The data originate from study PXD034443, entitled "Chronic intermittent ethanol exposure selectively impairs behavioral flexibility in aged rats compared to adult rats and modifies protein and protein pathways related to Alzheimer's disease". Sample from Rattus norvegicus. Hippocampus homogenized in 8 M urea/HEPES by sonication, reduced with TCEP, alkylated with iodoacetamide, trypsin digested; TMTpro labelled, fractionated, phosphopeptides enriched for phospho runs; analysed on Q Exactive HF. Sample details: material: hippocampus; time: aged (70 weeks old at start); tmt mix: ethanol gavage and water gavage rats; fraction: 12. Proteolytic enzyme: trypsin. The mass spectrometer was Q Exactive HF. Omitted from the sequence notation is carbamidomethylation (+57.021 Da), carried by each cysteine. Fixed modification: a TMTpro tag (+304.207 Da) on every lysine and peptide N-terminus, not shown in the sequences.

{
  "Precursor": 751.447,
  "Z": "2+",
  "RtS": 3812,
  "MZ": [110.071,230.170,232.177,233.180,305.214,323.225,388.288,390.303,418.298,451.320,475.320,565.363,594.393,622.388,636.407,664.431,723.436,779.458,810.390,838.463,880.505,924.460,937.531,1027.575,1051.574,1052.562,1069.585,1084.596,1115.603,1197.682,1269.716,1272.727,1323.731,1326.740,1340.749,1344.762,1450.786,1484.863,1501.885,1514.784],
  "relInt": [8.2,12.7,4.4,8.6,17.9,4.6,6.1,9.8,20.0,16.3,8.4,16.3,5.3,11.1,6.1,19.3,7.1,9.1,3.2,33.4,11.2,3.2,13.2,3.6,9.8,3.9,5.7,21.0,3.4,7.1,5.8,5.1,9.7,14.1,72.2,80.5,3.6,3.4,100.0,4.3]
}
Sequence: LGFTDVNK, 99%
Explained intensity: 55% | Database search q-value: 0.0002 | Organism: Rattus norvegicus | Stretches of unproven order: none
Fragment matches: prec (1501.885); b5 (838.463); y7 (1084.596); b1 (418.298); y3 (664.431); tag ion (305.214); y2 (565.363); y1 (451.320); b6 (937.531); y5 (880.505); b3 (622.388); a1 (390.303); b7 (1051.574); y4 (779.458); b2 (475.320); b4 (723.436); a3 (594.393); y6 (1027.575)